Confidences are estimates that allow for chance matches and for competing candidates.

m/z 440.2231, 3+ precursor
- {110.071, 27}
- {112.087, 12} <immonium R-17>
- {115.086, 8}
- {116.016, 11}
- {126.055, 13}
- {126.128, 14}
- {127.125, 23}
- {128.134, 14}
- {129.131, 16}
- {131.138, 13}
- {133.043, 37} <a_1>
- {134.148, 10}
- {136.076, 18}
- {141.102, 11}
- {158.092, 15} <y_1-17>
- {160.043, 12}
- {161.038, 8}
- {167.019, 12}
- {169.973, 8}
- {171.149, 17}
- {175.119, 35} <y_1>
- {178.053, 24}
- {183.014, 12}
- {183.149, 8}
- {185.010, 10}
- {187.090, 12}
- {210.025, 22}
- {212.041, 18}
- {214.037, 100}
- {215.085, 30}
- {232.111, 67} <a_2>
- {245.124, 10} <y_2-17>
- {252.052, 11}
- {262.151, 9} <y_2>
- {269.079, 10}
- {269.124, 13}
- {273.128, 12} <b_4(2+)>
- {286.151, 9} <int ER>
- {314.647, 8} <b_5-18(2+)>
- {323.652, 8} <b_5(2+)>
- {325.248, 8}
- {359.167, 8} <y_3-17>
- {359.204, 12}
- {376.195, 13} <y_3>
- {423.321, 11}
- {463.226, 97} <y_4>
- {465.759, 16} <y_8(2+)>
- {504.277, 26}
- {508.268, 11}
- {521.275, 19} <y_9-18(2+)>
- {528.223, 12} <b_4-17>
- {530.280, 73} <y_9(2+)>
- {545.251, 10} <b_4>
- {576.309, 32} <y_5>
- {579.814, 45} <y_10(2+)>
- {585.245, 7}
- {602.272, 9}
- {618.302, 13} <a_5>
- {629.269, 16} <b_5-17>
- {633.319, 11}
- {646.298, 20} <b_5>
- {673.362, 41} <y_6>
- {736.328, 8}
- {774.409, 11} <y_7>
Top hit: C(cam)VERTPLSNSR
Certainty: 99%
Calculated monoisotopic mass: 1317.6459 Da | Mass error: +1.2 ppm | Matched intensity: 52% | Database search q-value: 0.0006 | Protein: A-type voltage-gated potassium channel KCND2 (Kcnd2, Q9Z0V2) | Neutral mass: 1317.647 Da | Residues whose order the peaks leave open: none

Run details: The study's record names Acyrthosiphon pisum and Mus musculus. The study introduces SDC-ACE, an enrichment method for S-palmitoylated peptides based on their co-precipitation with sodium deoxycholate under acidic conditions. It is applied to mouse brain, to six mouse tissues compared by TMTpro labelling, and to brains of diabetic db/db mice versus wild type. Conditions of this sample: material: tissue membrane protein fraction (pooled TMT mix of six tissues); tmt channels: kidney, heart, brain, liver, brown adipose tissue, white adipose tissue (2 replicates each), tissue mixture; extract: SDC-ACE enriched de-palmitoylated peptides; method: TMTpro labelling, high pH RP fractionation, Orbitrap Exploris 480, HCD; fraction: high pH fraction 01. The digesting enzyme was trypsin. Fragmented by HCD.